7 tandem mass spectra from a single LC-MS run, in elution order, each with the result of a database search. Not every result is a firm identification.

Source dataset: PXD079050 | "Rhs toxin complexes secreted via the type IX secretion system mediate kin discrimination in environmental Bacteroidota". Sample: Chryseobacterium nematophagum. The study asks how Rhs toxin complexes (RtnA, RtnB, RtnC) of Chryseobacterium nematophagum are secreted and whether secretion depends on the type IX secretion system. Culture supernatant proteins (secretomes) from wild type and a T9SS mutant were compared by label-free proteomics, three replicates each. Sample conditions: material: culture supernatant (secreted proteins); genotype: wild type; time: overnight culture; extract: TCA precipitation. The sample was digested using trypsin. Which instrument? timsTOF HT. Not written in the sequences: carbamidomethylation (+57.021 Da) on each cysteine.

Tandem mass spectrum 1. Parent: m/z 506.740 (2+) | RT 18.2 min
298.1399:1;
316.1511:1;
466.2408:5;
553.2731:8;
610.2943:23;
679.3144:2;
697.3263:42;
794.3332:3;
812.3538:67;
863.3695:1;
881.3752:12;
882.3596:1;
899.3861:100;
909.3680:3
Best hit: ISN(deam)SGSGYAR (confidence 99%)
Intensity explained: 97%
Order not shown by the fragments: G7-R10
Peaks accounted for:
298.1399:1 <b3-H2O>;
316.1511:1 <b3>;
466.2408:5 <y4>;
553.2731:8 <y5>;
610.2943:23 <y6>;
679.3144:2 <y7-H2O>;
697.3263:42 <y7>;
794.3332:3 <unassigned>;
812.3538:67 <y8>;
863.3695:1 <unassigned>;
881.3752:12 <y9-H2O>;
882.3596:1 <y9-NH3>;
899.3861:100 <y9>;
909.3680:3 <unassigned>

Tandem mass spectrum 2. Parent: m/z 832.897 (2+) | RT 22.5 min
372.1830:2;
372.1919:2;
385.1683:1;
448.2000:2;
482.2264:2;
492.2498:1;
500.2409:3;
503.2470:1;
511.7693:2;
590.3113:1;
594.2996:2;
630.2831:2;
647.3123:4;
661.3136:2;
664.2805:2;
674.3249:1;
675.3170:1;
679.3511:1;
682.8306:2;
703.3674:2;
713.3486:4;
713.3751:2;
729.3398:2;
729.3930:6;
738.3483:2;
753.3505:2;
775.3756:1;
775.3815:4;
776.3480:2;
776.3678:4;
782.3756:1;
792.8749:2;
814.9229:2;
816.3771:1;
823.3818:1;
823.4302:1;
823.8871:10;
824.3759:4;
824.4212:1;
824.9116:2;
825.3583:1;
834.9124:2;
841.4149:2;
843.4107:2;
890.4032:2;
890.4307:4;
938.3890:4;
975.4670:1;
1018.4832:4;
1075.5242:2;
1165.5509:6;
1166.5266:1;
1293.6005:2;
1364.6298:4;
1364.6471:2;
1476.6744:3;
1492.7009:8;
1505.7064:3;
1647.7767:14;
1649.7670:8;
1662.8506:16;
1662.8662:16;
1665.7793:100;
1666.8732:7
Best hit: TAQAQFQN(deam)GQTDQVK (confidence 90%); TAQAQFQNGQ(deam)TDQVK (confidence 10%)
Positional isomers that this scan does not fully resolve.
Intensity explained: 22%
Order not shown by the fragments: G9-Q10, T11-K15
Peaks accounted for, assuming the first:
372.1830:2 <unassigned>;
372.1919:2 <b4>;
385.1683:1 <unassigned>;
448.2000:2 <unassigned>;
482.2264:2 <b5-H2O>;
492.2498:1 <unassigned>;
500.2409:3 <b5>;
503.2470:1 <unassigned>;
511.7693:2 <unassigned>;
590.3113:1 <y5>;
594.2996:2 <unassigned>;
630.2831:2 <b6-NH3>;
647.3123:4 <b6>;
661.3136:2 <unassigned>;
664.2805:2 <unassigned>;
674.3249:1 <y12-NH3++>;
675.3170:1 <unassigned>;
679.3511:1 <unassigned>;
682.8306:2 <y12++>;
703.3674:2 <unassigned>;
713.3486:4 <unassigned>;
713.3751:2 <unassigned>;
729.3398:2 <unassigned>;
729.3930:6 <unassigned>;
738.3483:2 <y13-NH3++>;
753.3505:2 <unassigned>;
775.3756:1 <b7>;
775.3815:4 <y7>;
776.3480:2 <unassigned>;
776.3678:4 <unassigned>;
782.3756:1 <y14++>;
792.8749:2 <unassigned>;
814.9229:2 <unassigned>;
816.3771:1 <unassigned>;
823.3818:1 <unassigned>;
823.4302:1 <unassigned>;
823.8871:10 <prec-H2O++>;
824.3759:4 <prec-NH3++>;
824.4212:1 <unassigned>;
824.9116:2 <unassigned>;
825.3583:1 <unassigned>;
834.9124:2 <unassigned>;
841.4149:2 <unassigned>;
843.4107:2 <unassigned>;
890.4032:2 <b8>;
890.4307:4 <y8>;
938.3890:4 <unassigned>;
975.4670:1 <unassigned>;
1018.4832:4 <y9>;
1075.5242:2 <unassigned>;
1165.5509:6 <y10>;
1166.5266:1 <unassigned>;
1293.6005:2 <y11>;
1364.6298:4 <unassigned>;
1364.6471:2 <y12>;
1476.6744:3 <unassigned>;
1492.7009:8 <y13>;
1505.7064:3 <unassigned>;
1647.7767:14 <unassigned>;
1649.7670:8 <unassigned>;
1662.8506:16 <unassigned>;
1662.8662:16 <unassigned>;
1665.7793:100 <unassigned>;
1666.8732:7 <unassigned>

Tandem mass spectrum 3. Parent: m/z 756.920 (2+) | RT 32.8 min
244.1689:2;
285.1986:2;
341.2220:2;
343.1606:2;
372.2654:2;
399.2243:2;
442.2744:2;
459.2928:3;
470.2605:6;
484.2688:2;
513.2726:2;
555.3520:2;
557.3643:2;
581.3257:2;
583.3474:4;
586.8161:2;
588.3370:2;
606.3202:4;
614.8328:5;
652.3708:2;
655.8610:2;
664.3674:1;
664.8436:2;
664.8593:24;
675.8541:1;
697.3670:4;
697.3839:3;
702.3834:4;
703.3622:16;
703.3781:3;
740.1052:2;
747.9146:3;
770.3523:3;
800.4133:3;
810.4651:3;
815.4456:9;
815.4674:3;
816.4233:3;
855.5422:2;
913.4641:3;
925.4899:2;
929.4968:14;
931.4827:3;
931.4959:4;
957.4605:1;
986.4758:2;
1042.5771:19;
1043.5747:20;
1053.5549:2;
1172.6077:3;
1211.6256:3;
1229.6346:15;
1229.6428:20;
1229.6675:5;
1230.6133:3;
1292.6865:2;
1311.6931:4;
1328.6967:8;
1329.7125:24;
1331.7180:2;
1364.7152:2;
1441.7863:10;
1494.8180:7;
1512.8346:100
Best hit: ALVGELNIN(deam)ESKPK (confidence 98%)
Intensity explained: 61%
Order not shown by the fragments: P13-K14
Peaks accounted for:
244.1689:2 <y2>;
285.1986:2 <unassigned>;
341.2220:2 <b4>;
343.1606:2 <internal-NIN(deam)>;
372.2654:2 <y3>;
399.2243:2 <internal-LVGE>;
442.2744:2 <y4-NH3>;
459.2928:3 <y4>;
470.2605:6 <b5>;
484.2688:2 <unassigned>;
513.2726:2 <unassigned>;
555.3520:2 <a6>;
557.3643:2 <unassigned>;
581.3257:2 <unassigned>;
583.3474:4 <b6>;
586.8161:2 <y10++>;
588.3370:2 <y5>;
606.3202:4 <y11-H2O++>;
614.8328:5 <unassigned>;
652.3708:2 <unassigned>;
655.8610:2 <y12-H2O++>;
664.3674:1 <unassigned>;
664.8436:2 <unassigned>;
664.8593:24 <y12++>;
675.8541:1 <unassigned>;
697.3670:4 <unassigned>;
697.3839:3 <b7>;
702.3834:4 <unassigned>;
703.3622:16 <y6>;
703.3781:3 <unassigned>;
740.1052:2 <unassigned>;
747.9146:3 <prec-H2O++>;
770.3523:3 <unassigned>;
800.4133:3 <unassigned>;
810.4651:3 <b8>;
815.4456:9 <unassigned>;
815.4674:3 <unassigned>;
816.4233:3 <unassigned>;
855.5422:2 <unassigned>;
913.4641:3 <y8-NH3>;
925.4899:2 <b9>;
929.4968:14 <unassigned>;
931.4827:3 <unassigned>;
931.4959:4 <unassigned>;
957.4605:1 <unassigned>;
986.4758:2 <unassigned>;
1042.5771:19 <unassigned>;
1043.5747:20 <y9>;
1053.5549:2 <unassigned>;
1172.6077:3 <y10>;
1211.6256:3 <y11-H2O>;
1229.6346:15 <y11>;
1229.6428:20 <unassigned>;
1229.6675:5 <unassigned>;
1230.6133:3 <unassigned>;
1292.6865:2 <unassigned>;
1311.6931:4 <y12-NH3>;
1328.6967:8 <y12>;
1329.7125:24 <unassigned>;
1331.7180:2 <unassigned>;
1364.7152:2 <unassigned>;
1441.7863:10 <y13>;
1494.8180:7 <unassigned>;
1512.8346:100 <prec>

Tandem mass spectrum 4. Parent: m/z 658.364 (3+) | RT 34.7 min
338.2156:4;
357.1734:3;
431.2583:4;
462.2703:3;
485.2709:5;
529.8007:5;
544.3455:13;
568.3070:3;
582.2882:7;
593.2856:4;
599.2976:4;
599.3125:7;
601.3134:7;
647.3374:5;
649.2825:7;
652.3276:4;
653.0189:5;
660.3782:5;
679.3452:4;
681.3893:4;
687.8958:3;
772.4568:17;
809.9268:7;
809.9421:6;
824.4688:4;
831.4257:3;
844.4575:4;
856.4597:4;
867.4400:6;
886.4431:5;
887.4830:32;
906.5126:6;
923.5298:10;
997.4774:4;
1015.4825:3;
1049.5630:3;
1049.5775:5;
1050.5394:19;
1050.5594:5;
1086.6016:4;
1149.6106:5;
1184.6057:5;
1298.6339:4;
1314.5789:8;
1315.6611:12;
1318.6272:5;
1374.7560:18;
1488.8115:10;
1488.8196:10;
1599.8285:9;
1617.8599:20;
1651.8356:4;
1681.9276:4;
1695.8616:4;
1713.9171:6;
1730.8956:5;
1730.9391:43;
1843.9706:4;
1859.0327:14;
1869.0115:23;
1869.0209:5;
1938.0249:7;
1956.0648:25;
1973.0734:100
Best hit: NKIENPKVYN(deam)LDINGLK (confidence 99%)
Intensity explained: 63%
Order not shown by the fragments: P6-K7, L11-D12, N14-K17
Peaks accounted for:
338.2156:4 <b3-H2O>;
357.1734:3 <unassigned>;
431.2583:4 <y4>;
462.2703:3 <b8++>;
485.2709:5 <b4>;
529.8007:5 <unassigned>;
544.3455:13 <y5>;
568.3070:3 <unassigned>;
582.2882:7 <b5-NH3>;
593.2856:4 <unassigned>;
599.2976:4 <unassigned>;
599.3125:7 <b5>;
601.3134:7 <b10++>;
647.3374:5 <unassigned>;
649.2825:7 <unassigned>;
652.3276:4 <unassigned>;
653.0189:5 <unassigned>;
660.3782:5 <unassigned>;
679.3452:4 <b6-NH3>;
681.3893:4 <unassigned>;
687.8958:3 <y12++>;
772.4568:17 <y7>;
809.9268:7 <unassigned>;
809.9421:6 <unassigned>;
824.4688:4 <b7>;
831.4257:3 <unassigned>;
844.4575:4 <unassigned>;
856.4597:4 <unassigned>;
867.4400:6 <unassigned>;
886.4431:5 <unassigned>;
887.4830:32 <y8>;
906.5126:6 <b8-NH3>;
923.5298:10 <b8>;
997.4774:4 <unassigned>;
1015.4825:3 <unassigned>;
1049.5630:3 <unassigned>;
1049.5775:5 <unassigned>;
1050.5394:19 <y9>;
1050.5594:5 <unassigned>;
1086.6016:4 <b9>;
1149.6106:5 <y10>;
1184.6057:5 <b10-NH3>;
1298.6339:4 <unassigned>;
1314.5789:8 <unassigned>;
1315.6611:12 <unassigned>;
1318.6272:5 <unassigned>;
1374.7560:18 <y12>;
1488.8115:10 <y13>;
1488.8196:10 <unassigned>;
1599.8285:9 <y14-H2O>;
1617.8599:20 <y14>;
1651.8356:4 <unassigned>;
1681.9276:4 <unassigned>;
1695.8616:4 <b15-H2O>;
1713.9171:6 <y15-NH3>;
1730.8956:5 <unassigned>;
1730.9391:43 <y15>;
1843.9706:4 <unassigned>;
1859.0327:14 <y16>;
1869.0115:23 <unassigned>;
1869.0209:5 <unassigned>;
1938.0249:7 <unassigned>;
1956.0648:25 <unassigned>;
1973.0734:100 <prec>

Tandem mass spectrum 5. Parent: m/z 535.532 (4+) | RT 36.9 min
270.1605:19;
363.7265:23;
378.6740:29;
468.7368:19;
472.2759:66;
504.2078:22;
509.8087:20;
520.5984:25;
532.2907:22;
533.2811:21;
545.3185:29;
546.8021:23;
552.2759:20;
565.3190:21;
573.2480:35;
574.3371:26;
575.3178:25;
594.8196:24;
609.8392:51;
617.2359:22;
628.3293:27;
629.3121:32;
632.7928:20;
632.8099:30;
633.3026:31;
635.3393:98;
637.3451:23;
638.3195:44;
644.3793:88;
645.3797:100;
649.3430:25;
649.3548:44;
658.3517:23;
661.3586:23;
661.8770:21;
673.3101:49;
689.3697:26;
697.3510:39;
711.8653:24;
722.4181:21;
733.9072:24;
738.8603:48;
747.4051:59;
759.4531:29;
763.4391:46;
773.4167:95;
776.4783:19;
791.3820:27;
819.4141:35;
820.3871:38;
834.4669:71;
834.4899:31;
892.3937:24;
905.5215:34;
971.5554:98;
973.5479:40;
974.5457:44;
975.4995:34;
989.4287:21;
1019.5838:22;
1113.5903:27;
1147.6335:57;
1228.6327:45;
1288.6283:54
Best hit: VKENSN(deam)FTAELAAKYPDIK (confidence 55%); VKEN(deam)SNFTAELAAKYPDIK (confidence 35%)
Positional isomers that this scan does not fully resolve.
Peaks accounted for, assuming the first:
270.1605:19 <unassigned>;
363.7265:23 <unassigned>;
378.6740:29 <unassigned>;
468.7368:19 <unassigned>;
472.2759:66 <y4>;
504.2078:22 <unassigned>;
509.8087:20 <y9++>;
520.5984:25 <unassigned>;
532.2907:22 <unassigned>;
533.2811:21 <unassigned>;
545.3185:29 <unassigned>;
546.8021:23 <unassigned>;
552.2759:20 <unassigned>;
565.3190:21 <y10-H2O++>;
573.2480:35 <unassigned>;
574.3371:26 <unassigned>;
575.3178:25 <unassigned>;
594.8196:24 <unassigned>;
609.8392:51 <y11++>;
617.2359:22 <unassigned>;
628.3293:27 <unassigned>;
629.3121:32 <unassigned>;
632.7928:20 <unassigned>;
632.8099:30 <unassigned>;
633.3026:31 <unassigned>;
635.3393:98 <y5>;
637.3451:23 <unassigned>;
638.3195:44 <unassigned>;
644.3793:88 <unassigned>;
645.3797:100 <unassigned>;
649.3430:25 <unassigned>;
649.3548:44 <unassigned>;
658.3517:23 <unassigned>;
661.3586:23 <unassigned>;
661.8770:21 <unassigned>;
673.3101:49 <b6>;
689.3697:26 <unassigned>;
697.3510:39 <unassigned>;
711.8653:24 <unassigned>;
722.4181:21 <unassigned>;
733.9072:24 <y13++>;
738.8603:48 <unassigned>;
747.4051:59 <unassigned>;
759.4531:29 <unassigned>;
763.4391:46 <y6>;
773.4167:95 <unassigned>;
776.4783:19 <unassigned>;
791.3820:27 <unassigned>;
819.4141:35 <unassigned>;
820.3871:38 <b7>;
834.4669:71 <y7>;
834.4899:31 <unassigned>;
892.3937:24 <unassigned>;
905.5215:34 <y8>;
971.5554:98 <unassigned>;
973.5479:40 <unassigned>;
974.5457:44 <unassigned>;
975.4995:34 <unassigned>;
989.4287:21 <unassigned>;
1019.5838:22 <unassigned>;
1113.5903:27 <unassigned>;
1147.6335:57 <y10>;
1228.6327:45 <unassigned>;
1288.6283:54 <b12-NH3>

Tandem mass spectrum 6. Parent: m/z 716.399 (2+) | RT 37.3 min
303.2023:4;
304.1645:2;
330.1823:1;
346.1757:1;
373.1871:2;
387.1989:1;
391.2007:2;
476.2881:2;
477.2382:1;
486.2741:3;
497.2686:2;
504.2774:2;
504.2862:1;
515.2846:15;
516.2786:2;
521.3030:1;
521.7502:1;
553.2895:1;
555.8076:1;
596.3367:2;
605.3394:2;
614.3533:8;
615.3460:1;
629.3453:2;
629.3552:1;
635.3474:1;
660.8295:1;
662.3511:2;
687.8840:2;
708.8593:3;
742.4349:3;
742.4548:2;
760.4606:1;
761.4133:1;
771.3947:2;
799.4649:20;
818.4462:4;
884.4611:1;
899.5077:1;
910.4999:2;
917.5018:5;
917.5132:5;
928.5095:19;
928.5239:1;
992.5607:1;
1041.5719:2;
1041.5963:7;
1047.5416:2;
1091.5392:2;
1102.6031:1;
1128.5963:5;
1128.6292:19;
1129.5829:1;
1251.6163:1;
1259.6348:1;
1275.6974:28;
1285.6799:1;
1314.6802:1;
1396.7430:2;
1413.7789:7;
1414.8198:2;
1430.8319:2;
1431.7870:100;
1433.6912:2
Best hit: GVFSLQ(deam)GKVPDGVK (confidence 99%)
Intensity explained: 79%
Order not shown by the fragments: P10-D11, G12-V13
Peaks accounted for:
303.2023:4 <y3>;
304.1645:2 <b3>;
330.1823:1 <unassigned>;
346.1757:1 <unassigned>;
373.1871:2 <b4-H2O>;
387.1989:1 <unassigned>;
391.2007:2 <b4>;
476.2881:2 <a5>;
477.2382:1 <internal-FSLQ(deam)>;
486.2741:3 <b5-H2O>;
497.2686:2 <y5-H2O>;
504.2774:2 <b5>;
504.2862:1 <unassigned>;
515.2846:15 <y5>;
516.2786:2 <unassigned>;
521.3030:1 <y10++>;
521.7502:1 <unassigned>;
553.2895:1 <unassigned>;
555.8076:1 <y11-H2O++>;
596.3367:2 <y6-H2O>;
605.3394:2 <unassigned>;
614.3533:8 <y6>;
615.3460:1 <unassigned>;
629.3453:2 <y12-H2O++>;
629.3552:1 <unassigned>;
635.3474:1 <unassigned>;
660.8295:1 <unassigned>;
662.3511:2 <unassigned>;
687.8840:2 <y13++>;
708.8593:3 <unassigned>;
742.4349:3 <unassigned>;
742.4548:2 <y7>;
760.4606:1 <unassigned>;
761.4133:1 <unassigned>;
771.3947:2 <unassigned>;
799.4649:20 <y8>;
818.4462:4 <b8>;
884.4611:1 <unassigned>;
899.5077:1 <b9-H2O>;
910.4999:2 <y9-H2O>;
917.5018:5 <unassigned>;
917.5132:5 <b9>;
928.5095:19 <y9>;
928.5239:1 <unassigned>;
992.5607:1 <unassigned>;
1041.5719:2 <unassigned>;
1041.5963:7 <y10>;
1047.5416:2 <unassigned>;
1091.5392:2 <unassigned>;
1102.6031:1 <unassigned>;
1128.5963:5 <unassigned>;
1128.6292:19 <y11>;
1129.5829:1 <b11>;
1251.6163:1 <unassigned>;
1259.6348:1 <unassigned>;
1275.6974:28 <y12>;
1285.6799:1 <b13>;
1314.6802:1 <unassigned>;
1396.7430:2 <unassigned>;
1413.7789:7 <unassigned>;
1414.8198:2 <unassigned>;
1430.8319:2 <unassigned>;
1431.7870:100 <prec>;
1433.6912:2 <unassigned>

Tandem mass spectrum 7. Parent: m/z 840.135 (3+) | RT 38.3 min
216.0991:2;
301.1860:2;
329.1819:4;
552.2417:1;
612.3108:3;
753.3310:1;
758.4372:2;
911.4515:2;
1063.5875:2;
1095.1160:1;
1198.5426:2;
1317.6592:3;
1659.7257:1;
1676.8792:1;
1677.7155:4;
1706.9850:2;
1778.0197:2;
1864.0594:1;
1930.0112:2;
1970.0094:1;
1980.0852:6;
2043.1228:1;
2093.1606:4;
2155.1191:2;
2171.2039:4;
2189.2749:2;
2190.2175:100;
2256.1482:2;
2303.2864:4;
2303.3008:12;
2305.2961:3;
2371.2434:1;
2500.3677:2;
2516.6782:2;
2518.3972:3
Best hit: TNIPIN(deam)SATTLTVKPGLSNPHTIK (confidence 70%); TNIPINSATTLTVKPGLSNPHTIK selected as M+1 (confidence 15%)
Deamidation and a 13C precursor both add about 1 Da.
Peaks accounted for, assuming the first:
216.0991:2 <b2>;
301.1860:2 <a3>;
329.1819:4 <b3>;
552.2417:1 <unassigned>;
612.3108:3 <unassigned>;
753.3310:1 <unassigned>;
758.4372:2 <unassigned>;
911.4515:2 <unassigned>;
1063.5875:2 <y10>;
1095.1160:1 <unassigned>;
1198.5426:2 <unassigned>;
1317.6592:3 <unassigned>;
1659.7257:1 <unassigned>;
1676.8792:1 <unassigned>;
1677.7155:4 <unassigned>;
1706.9850:2 <y16>;
1778.0197:2 <y17>;
1864.0594:1 <unassigned>;
1930.0112:2 <unassigned>;
1970.0094:1 <unassigned>;
1980.0852:6 <y19>;
2043.1228:1 <unassigned>;
2093.1606:4 <y20>;
2155.1191:2 <unassigned>;
2171.2039:4 <unassigned>;
2189.2749:2 <unassigned>;
2190.2175:100 <y21>;
2256.1482:2 <unassigned>;
2303.2864:4 <unassigned>;
2303.3008:12 <y22>;
2305.2961:3 <unassigned>;
2371.2434:1 <unassigned>;
2500.3677:2 <unassigned>;
2516.6782:2 <unassigned>;
2518.3972:3 <prec>